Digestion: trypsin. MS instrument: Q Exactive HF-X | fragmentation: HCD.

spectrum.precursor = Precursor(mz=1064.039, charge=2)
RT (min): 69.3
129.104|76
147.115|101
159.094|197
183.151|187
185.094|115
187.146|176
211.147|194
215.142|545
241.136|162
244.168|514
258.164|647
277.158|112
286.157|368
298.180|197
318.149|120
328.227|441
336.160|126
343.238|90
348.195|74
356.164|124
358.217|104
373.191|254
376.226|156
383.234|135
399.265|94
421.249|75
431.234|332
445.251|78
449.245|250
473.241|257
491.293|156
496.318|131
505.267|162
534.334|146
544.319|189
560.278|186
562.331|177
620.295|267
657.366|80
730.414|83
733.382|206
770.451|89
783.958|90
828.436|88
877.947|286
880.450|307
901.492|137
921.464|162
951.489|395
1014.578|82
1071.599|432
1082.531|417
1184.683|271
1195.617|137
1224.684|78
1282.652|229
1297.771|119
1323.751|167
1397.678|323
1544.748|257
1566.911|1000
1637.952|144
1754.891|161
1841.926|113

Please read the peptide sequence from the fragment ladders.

Precursor: m/z 1064.039; charge: 2+; neutral mass: 2126.063 Da.

The y series is read from the C-terminus and starts from water plus a proton (19.018):
y1 147.115: +128.097 = K
y3 376.226: +229.111 = a gap, perhaps Q + T
y4 505.267: +129.041 = E
y5 620.295: +115.028 = D
y6 733.382: +113.087 = L/I
y7 880.450: +147.068 = F
y8 951.489: +71.039 = A
y9 1082.531: +131.042 = M
y10 1195.617: +113.086 = L/I
y11 1282.652: +87.035 = S
y12 1397.678: +115.026 = D
y13 1544.748: +147.070 = F
y15 1754.891: +210.143 = a gap, perhaps L/I + P
y16 1841.926: +87.035 = S
Going from the last y ion to the whole peptide (MH+): 285.14 = a gap, perhaps E + R, or V + W

b series, read from the N-terminus, starting from a proton (1.007):
b2 286.157: +285.150 = a gap, perhaps E + R, or V + W
b3 373.191: +87.034 = S

Sequence with mass gaps: <285.150>S<210.143>FDSLMAFLDE<229.111>K. Leu and Ile weigh the same, so both are written L.

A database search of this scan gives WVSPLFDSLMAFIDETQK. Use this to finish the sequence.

WV weighs 285.148, for the gap of 285.150.
PL weighs 210.137, for the gap of 210.143.
TQ weighs 229.106, for the gap of 229.111.
The whole peptide comes to 2126.039 Da, against 2126.063 measured.

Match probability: 0.99
Identified fragments: 147.115 -> y1 | 376.226 -> y3 | 505.267 -> y4 | 620.295 -> y5 | 733.382 -> y6 | 880.450 -> y7 | 951.489 -> y8 | 1082.531 -> y9 | 1195.617 -> y10 | 1282.652 -> y11 | 1397.678 -> y12 | 1544.748 -> y13 | 1754.891 -> y15 | 877.947 -> y15 2+ | 1841.926 -> y16 | 921.464 -> y16 2+ | 286.157 -> b2 | 373.191 -> b3 | 129.104 -> y1-H2O | 358.217 -> y3-H2O | 258.164 -> a2 | 298.180 -> internal-SPL | 445.251 -> internal-SPLF | 473.241 -> internal-PLFD | 560.278 -> internal-PLFDS | 159.094 -> Imm-W